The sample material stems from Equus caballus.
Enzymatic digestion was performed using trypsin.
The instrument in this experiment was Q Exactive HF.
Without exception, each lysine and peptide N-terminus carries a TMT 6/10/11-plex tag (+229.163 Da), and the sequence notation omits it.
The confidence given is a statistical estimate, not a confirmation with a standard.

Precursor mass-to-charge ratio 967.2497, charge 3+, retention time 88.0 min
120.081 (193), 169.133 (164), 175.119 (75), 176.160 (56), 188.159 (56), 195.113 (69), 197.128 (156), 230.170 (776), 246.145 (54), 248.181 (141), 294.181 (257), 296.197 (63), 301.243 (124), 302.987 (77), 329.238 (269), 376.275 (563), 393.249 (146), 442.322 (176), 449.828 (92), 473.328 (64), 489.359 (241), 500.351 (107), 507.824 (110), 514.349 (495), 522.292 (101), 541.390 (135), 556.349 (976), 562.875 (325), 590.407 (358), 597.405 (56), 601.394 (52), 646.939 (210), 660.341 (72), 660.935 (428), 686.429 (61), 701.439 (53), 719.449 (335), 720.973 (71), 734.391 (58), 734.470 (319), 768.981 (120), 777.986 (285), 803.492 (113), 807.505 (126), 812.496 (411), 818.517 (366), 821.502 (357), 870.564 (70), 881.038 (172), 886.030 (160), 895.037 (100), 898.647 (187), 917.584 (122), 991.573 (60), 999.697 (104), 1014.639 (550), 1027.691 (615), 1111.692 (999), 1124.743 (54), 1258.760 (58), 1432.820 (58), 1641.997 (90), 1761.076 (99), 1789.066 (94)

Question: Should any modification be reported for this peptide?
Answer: None.

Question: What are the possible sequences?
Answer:
1) VIVKEPPVFSSFPPVVETLK (prob. 0.99)

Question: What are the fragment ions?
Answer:
y1 376.275
y2 489.359
y3 590.407
y4 719.449
y5 818.517
y6 917.584
y7 1014.639
y7 2+ 507.824
y8 1111.692
y8 2+ 556.349
y9 1258.760
y11 1432.820
b1 329.238
b2 442.322
b3 541.390
b4 898.647
b4 2+ 449.828
b5 1027.691
b5 2+ 514.349
b6 1124.743
b6 2+ 562.875
b8 2+ 660.935
b9 2+ 734.470
b10 2+ 777.986
b11 1641.997
b11 2+ 821.502
b12 1789.066
b12 2+ 895.037
y4-H2O 701.439
b10-H2O 2+ 768.981
b11-H2O 2+ 812.496
b12-H2O 2+ 886.030
a1 301.243
a5 999.697
a12 1761.076
int(PV-CO) 169.133
int(PP) 195.113
int(PV) 197.128
int(PPV) 294.181
int(PVV) 296.197
int(PPVV) 393.249
int(PPVVE) 522.292
immonium F 120.081
whole tag 230.170